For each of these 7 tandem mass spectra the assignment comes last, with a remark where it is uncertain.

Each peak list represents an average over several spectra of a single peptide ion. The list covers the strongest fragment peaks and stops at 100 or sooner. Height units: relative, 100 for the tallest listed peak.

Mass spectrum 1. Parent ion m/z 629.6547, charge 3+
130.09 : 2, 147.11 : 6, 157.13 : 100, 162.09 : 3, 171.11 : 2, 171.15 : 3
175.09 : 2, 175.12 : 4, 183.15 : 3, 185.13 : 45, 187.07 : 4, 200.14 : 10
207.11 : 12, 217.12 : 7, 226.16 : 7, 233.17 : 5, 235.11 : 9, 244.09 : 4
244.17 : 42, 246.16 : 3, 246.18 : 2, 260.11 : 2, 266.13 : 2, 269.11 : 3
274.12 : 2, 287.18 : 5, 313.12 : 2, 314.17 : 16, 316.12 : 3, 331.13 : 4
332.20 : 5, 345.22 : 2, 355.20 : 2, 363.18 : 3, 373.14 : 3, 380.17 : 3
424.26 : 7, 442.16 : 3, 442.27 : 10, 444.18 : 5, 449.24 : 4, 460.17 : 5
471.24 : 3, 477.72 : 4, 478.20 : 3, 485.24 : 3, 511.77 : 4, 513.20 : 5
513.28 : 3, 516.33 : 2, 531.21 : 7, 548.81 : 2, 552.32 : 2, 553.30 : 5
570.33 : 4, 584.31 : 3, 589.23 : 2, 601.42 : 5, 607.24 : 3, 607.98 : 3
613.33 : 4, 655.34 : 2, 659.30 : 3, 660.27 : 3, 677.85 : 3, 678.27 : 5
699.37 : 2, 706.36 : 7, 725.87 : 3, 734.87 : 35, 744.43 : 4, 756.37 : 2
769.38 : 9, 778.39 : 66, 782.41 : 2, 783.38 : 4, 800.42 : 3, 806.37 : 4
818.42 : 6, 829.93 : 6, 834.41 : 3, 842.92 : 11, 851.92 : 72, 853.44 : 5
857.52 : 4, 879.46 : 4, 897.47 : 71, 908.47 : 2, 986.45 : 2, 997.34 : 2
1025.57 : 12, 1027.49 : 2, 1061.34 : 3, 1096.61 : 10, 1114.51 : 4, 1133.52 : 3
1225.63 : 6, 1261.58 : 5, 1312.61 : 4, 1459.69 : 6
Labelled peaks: 130.09 -> y1-NH3, 147.11 -> y1, 157.13 -> a2, 185.13 -> b2, 187.07 -> int. GE, 200.14 -> int. AK, 207.11 -> int. FS-CO, 226.16 -> y2-H2O, 235.11 -> int. FS, 244.09 -> int. GGE, 244.17 -> y2, 316.12 -> int. GEE, 331.13 -> int. SGGE, 332.20 -> b3, 345.22 -> y3, 373.14 -> int. GGEE, 424.26 -> y4-H2O, 442.27 -> y4, 449.24 -> y8(2+), 513.28 -> y9(2+), 548.81 -> y10(2+), 552.32 -> y5-H2O, 553.30 -> y5-NH3, 570.33 -> y5, 613.33 -> y11(2+), 677.85 -> y12(2+), 699.37 -> y6, 706.36 -> y13(2+), 725.87 -> y14-H2O(2+), 734.87 -> y14(2+), 769.38 -> y15-H2O(2+), 778.39 -> y15(2+), 782.41 -> y7-H2O, 800.42 -> y7, 842.92 -> y16-H2O(2+), 851.92 -> y16(2+), 879.46 -> y8-H2O, 897.47 -> y8, 908.47 -> y17(2+), 1025.57 -> y9, 1096.61 -> y10
Match: ALFSGGEEAKPTEQPTPK 99%

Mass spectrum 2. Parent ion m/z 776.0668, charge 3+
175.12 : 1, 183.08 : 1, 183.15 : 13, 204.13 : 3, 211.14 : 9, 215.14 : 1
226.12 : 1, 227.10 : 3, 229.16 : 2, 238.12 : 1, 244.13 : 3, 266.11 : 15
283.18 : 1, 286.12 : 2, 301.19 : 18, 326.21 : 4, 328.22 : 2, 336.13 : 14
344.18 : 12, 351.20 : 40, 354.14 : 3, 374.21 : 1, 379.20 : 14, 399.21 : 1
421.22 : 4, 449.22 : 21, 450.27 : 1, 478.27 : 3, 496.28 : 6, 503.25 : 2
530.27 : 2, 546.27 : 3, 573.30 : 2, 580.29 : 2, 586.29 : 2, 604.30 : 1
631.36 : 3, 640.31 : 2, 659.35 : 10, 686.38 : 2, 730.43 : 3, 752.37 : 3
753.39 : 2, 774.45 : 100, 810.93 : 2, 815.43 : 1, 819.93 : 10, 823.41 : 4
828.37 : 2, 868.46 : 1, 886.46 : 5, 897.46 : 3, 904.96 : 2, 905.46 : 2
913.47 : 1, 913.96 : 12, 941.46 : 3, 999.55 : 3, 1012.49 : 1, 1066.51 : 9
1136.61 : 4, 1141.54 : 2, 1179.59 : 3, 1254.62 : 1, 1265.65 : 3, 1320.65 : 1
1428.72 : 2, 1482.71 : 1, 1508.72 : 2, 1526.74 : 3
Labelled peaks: 204.13 -> y2, 283.18 -> y3-H2O, 301.19 -> y3, 399.21 -> y8-H2O(2+), 573.30 -> y6, 686.38 -> y7, 810.93 -> y15-H2O(2+), 815.43 -> y8, 819.93 -> y15(2+), 868.46 -> y9-H2O, 886.46 -> y9, 999.55 -> y10, 1136.61 -> y11, 1265.65 -> y12, 1428.72 -> y13
Match: AAAAAKGM[+15.9949]PLYEHIAELNGTPGK 90%
Protein match: Enolase (eno, P0A6P9)
Position in protein: 121-143

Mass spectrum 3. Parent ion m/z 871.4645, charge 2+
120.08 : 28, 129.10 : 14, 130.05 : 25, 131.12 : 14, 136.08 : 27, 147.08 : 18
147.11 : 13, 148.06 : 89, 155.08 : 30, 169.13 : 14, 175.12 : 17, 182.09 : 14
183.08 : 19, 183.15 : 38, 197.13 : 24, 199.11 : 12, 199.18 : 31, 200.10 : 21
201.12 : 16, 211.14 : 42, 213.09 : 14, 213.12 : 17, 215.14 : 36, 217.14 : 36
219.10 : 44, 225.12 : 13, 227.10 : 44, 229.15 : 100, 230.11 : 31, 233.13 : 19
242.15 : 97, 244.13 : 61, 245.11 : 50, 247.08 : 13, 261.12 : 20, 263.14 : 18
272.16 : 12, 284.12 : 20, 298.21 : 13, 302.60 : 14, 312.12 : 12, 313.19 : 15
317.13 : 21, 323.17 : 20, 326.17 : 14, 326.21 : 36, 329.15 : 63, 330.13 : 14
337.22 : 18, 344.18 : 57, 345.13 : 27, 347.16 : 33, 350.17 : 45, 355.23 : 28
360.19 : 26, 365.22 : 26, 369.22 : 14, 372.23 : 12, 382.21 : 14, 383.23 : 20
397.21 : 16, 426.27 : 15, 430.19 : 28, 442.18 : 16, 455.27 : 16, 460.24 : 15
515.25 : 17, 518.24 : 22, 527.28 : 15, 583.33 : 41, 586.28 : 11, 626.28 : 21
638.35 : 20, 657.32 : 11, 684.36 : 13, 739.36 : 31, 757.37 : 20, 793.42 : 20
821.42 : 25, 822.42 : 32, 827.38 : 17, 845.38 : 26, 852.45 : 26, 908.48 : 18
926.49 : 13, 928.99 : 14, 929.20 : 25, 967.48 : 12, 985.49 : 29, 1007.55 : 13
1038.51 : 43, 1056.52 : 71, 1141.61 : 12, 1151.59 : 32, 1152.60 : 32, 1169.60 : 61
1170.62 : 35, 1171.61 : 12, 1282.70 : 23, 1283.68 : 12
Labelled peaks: 130.05 -> y1-H2O, 148.06 -> y1, 219.10 -> y2, 230.11 -> b3, 272.16 -> int. TGI, 298.21 -> int. AIL, 313.19 -> int. LQA, 329.15 -> y3-H2O, 330.13 -> y3-NH3, 347.16 -> y3, 355.23 -> int. LLQ, 382.21 -> b5-H2O, 426.27 -> int. LLQA, 460.24 -> y4, 515.25 -> b6, 626.28 -> b7-H2O, 739.36 -> b8-H2O, 757.37 -> b8, 852.45 -> b9-H2O, 967.48 -> b10-H2O, 985.49 -> b10, 1038.51 -> b11-H2O, 1056.52 -> b11, 1141.61 -> a12, 1151.59 -> b12-H2O, 1152.60 -> b12-H2O 13C, 1169.60 -> b12, 1170.62 -> b12 13C, 1171.61 -> b12 13C2, 1282.70 -> b13
Match: AGTGIDELLDAILLQAE 99%
Protein match: Translation initiation factor IF-2 (infB, P0A705)
Position in protein: 537-553

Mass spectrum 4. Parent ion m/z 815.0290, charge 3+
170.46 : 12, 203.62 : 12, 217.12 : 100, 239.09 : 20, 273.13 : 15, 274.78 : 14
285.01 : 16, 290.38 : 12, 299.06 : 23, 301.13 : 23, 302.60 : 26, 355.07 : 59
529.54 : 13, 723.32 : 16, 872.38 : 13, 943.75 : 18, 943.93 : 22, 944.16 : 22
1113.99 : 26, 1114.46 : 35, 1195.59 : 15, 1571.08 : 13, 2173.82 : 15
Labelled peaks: 217.12 -> y2, 723.32 -> y6, 1113.99 -> b20(2+), 1195.59 -> b11
Match: AADPNGFLVYFSDHGEEVYDTP 60%

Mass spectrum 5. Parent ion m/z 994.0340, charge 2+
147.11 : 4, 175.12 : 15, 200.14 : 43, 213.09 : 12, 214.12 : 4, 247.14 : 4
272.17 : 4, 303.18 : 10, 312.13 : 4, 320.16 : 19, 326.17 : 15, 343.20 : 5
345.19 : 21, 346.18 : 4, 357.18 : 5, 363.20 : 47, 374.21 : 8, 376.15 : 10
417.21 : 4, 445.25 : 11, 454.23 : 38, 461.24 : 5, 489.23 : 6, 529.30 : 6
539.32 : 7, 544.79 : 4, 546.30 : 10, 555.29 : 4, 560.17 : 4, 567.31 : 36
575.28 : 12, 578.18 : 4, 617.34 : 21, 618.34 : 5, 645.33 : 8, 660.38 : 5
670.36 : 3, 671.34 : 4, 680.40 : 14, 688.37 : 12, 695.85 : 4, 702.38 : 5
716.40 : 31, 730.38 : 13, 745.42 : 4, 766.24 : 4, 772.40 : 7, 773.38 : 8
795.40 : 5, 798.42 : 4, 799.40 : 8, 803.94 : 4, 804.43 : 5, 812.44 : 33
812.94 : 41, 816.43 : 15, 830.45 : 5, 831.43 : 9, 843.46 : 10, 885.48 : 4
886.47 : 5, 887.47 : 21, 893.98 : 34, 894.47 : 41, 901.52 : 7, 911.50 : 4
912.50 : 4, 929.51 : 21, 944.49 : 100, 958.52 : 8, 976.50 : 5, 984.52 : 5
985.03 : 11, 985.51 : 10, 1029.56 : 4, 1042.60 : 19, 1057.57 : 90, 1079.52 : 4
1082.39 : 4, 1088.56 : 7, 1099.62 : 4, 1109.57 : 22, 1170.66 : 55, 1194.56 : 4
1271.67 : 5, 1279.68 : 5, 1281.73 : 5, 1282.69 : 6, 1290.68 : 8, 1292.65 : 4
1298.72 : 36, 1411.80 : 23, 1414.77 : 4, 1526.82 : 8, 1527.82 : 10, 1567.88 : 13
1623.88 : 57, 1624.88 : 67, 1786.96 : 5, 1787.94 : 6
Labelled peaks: 175.12 -> y1, 200.14 -> b2, 303.18 -> y3, 326.17 -> int. PDL, 343.20 -> int. VATA, 345.19 -> b3-H2O, 346.18 -> b3-NH3, 357.18 -> int. DLQ, 363.20 -> b3, 374.21 -> y4, 376.15 -> int. YPD, 445.25 -> y5, 454.23 -> int. PDLQ, 489.23 -> int. YPDL, 546.30 -> y6, 567.31 -> int. PDLQI, 575.28 -> b5, 617.34 -> y7, 660.38 -> a6, 670.36 -> b6-H2O, 671.34 -> b6-NH3, 680.40 -> int. PDLQII, 688.37 -> b6, 716.40 -> y8, 798.42 -> b7-H2O, 799.40 -> b7-NH3, 803.94 -> y17-H2O(2+), 804.43 -> y17-NH3(2+), 812.94 -> y17(2+), 816.43 -> b7, 831.43 -> y9, 894.47 -> y18(2+), 901.52 -> a8, 911.50 -> b8-H2O, 912.50 -> b8-NH3, 929.51 -> b8, 958.52 -> y19(2+), 985.03 -> precursor-H2O(2+), 985.51 -> precursor-NH3(2+), 1042.60 -> b9, 1099.62 -> b10, 1271.67 -> b12, 1282.69 -> y14-NH3, 1527.82 -> y16, 1624.88 -> y17, 1787.94 -> y18
Match: AKYPDLQIIGGN[+0.9840]VATAAGAR 98%
Protein match: Inosine-5'-monophosphate dehydrogenase (guaB, P0ADG7)
Position in protein: 266-285

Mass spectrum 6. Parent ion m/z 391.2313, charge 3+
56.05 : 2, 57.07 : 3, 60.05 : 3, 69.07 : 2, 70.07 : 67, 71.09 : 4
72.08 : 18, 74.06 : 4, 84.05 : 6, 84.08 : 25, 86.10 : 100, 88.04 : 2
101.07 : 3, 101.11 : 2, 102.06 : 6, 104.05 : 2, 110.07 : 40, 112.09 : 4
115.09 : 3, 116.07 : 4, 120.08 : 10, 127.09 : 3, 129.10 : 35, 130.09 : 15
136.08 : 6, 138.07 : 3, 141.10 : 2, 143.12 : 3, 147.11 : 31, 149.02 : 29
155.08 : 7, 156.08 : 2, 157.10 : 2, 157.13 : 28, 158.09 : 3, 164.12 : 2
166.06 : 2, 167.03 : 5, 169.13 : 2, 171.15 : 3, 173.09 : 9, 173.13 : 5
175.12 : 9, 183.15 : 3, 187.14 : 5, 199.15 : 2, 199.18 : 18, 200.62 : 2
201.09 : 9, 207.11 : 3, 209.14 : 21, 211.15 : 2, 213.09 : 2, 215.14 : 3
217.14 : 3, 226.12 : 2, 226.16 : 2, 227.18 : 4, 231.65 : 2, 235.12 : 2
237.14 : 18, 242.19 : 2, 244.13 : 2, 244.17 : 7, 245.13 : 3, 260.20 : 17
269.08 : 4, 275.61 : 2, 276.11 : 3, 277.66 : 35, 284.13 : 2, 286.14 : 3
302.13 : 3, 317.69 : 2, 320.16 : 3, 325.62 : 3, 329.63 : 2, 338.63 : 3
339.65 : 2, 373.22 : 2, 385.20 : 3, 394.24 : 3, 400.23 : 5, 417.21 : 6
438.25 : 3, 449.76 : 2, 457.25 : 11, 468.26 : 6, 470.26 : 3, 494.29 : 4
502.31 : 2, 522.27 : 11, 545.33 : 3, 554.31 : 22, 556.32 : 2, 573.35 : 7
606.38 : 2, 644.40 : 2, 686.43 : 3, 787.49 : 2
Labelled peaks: 74.06 -> y1(2+), 84.05 -> imm E-H2O, 84.08 -> imm K-NH3, 86.10 -> imm L/I, 101.11 -> imm K, 102.06 -> imm E, 112.09 -> imm R-NH3, 129.10 -> y1-H2O, 130.09 -> y1-NH3, 147.11 -> y1, 157.13 -> a2, 284.13 -> int. AET-H2O, 302.13 -> int. AET, 385.20 -> b4, 394.24 -> y8(2+), 449.76 -> y9-H2O(2+), 494.29 -> y10(2+), 502.31 -> y5, 556.32 -> y6-NH3, 573.35 -> y6, 686.43 -> y7, 787.49 -> y8
Match: AIAETLAARGAK 99%
Protein match: 3-oxoacyl-[acyl-carrier-protein] reductase FabG (fabG, P0AEK2)
Position in protein: 20-31

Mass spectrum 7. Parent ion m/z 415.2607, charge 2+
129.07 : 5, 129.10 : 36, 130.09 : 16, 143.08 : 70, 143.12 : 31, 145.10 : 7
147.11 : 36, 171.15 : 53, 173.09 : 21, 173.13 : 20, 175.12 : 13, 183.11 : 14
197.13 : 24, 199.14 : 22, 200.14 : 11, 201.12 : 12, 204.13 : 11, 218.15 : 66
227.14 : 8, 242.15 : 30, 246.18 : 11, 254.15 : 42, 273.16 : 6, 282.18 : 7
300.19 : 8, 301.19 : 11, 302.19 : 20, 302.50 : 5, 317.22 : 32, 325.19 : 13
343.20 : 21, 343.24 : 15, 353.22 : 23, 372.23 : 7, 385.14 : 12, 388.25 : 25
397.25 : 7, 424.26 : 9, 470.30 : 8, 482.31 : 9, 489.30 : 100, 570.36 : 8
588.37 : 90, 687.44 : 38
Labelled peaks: 129.10 -> y1-H2O, 130.09 -> y1-NH3, 143.08 -> b2, 145.10 -> int. TA-CO, 147.11 -> y1, 171.15 -> int. VV-CO, 173.09 -> int. TA, 199.14 -> int. VV, 200.14 -> y2-H2O, 201.12 -> y2-NH3, 218.15 -> y2, 242.15 -> b3, 300.19 -> y3-NH3, 317.22 -> y3, 343.20 -> int. TAVA, 388.25 -> y4, 424.26 -> b5-H2O, 489.30 -> y5, 570.36 -> y6-H2O, 588.37 -> y6, 687.44 -> y7
Match: AAVVTAVAK 99%
Protein match: Alcohol dehydrogenase, propanol-preferring (adhP, P39451)
Position in protein: 231-239

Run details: In terms of species, the sample is from Escherichia coli. These are HCD spectra.